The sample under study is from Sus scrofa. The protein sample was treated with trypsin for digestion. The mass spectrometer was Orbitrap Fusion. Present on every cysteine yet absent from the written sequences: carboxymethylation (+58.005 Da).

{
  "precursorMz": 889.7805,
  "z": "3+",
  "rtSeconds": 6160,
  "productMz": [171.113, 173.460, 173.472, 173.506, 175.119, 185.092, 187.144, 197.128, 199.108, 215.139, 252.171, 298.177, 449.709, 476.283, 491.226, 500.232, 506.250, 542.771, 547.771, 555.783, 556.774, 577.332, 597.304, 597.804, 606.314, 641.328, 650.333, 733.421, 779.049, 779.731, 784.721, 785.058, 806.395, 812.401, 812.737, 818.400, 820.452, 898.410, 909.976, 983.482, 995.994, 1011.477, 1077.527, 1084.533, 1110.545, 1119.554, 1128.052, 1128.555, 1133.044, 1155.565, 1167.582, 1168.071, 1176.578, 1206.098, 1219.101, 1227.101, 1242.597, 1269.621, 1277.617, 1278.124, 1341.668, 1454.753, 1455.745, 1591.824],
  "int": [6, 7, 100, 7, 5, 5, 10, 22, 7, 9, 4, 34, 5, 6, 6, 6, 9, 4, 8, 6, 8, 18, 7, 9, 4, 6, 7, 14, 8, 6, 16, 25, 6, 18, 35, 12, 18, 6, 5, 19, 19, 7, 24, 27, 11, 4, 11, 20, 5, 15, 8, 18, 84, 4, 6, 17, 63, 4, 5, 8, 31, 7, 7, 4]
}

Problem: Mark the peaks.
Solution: y1+ +R at 175.119, y4+ +TSL at 476.283, y5+ +T at 577.332, y7+ +GV at 733.421, y8+ +S at 820.452, y9+ +M[Dioxidation] at 983.482, y10+ +T at 1084.533, y10++ at 542.771, y11+ +A at 1155.565, y12+ +S at 1242.597, y13+ +V at 1341.668, y14+ +L at 1454.753, y15+ +H at 1591.824, y17++ +LN at 909.976, y19++ +GD at 995.994, y20++ +Y at 1077.527, y21++ +T at 1128.052, y22++ +P at 1176.578, y22+++ at 784.721, y23++ +T at 1227.101, y23+++ at 818.400, y24++ +T at 1277.617, b2+ +LT at 215.139, y22-H2O++ at 1167.582, y22-NH3++ at 1168.071, b2-H2O+ at 197.128, b3-H2O+ at 298.177, a2+ at 187.144, internal TP-CO at 171.113, internal TP at 199.108, y22+++ 13C at 785.058, y21++ 13C at 1128.555, y24++ 13C at 1278.124, y14+ 13C at 1455.745

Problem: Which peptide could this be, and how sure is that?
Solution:
1. LTTPTYGDLNHLVSATM[Dioxidation]SGVTTSLR (prob. 0.90)